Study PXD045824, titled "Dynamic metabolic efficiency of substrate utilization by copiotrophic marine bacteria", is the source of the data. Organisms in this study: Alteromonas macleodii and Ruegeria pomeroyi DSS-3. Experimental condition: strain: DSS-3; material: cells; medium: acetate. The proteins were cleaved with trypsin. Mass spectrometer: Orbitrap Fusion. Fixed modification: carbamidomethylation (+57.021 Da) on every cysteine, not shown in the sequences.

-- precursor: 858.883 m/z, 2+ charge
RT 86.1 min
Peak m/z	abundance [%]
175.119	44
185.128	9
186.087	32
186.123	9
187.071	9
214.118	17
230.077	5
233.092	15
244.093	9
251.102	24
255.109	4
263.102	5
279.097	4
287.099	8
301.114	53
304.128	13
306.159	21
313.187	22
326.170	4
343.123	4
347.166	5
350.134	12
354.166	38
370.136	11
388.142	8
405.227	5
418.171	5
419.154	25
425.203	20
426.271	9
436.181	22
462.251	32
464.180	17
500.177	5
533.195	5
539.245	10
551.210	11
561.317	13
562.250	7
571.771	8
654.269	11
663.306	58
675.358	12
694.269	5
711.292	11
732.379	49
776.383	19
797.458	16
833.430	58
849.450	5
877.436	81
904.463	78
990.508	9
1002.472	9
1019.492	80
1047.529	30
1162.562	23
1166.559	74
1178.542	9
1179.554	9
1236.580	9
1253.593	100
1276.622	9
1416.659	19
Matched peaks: y1 +R at 175.119, y2 +M at 306.159, y3 +V at 405.227, y4 +G at 462.251, y5 +V at 561.317, y6 +N at 675.358, y7 +G at 732.379, y8 +T at 833.430, y9 +A at 904.463, y10 +D at 1019.492, y11 +F at 1166.559, y12 +S at 1253.593, y13 +Y at 1416.659, b3 +GGA at 186.087, b4 +D at 301.114, b5 +Y at 464.180, b6 +S at 551.210, y10-NH3 at 1002.472, b6-H2O at 533.195, a5 at 436.181, int(NV-CO) at 186.123, int(AD) at 187.071, int(NV) at 214.118, int(YS-H2O) at 233.092, int(GAD) at 244.093, int(YS) at 251.102, int(FD) at 263.102, int(DY) at 279.097, int(ADY) at 350.134
Putative IDs: {"GGADYSFDATGNVGVMR": "99%"}
Modifications: none
Elemental formula: C72H109N21O26S
Explained intensity: 61%
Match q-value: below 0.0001
Residues the ladder does not order: G1-A3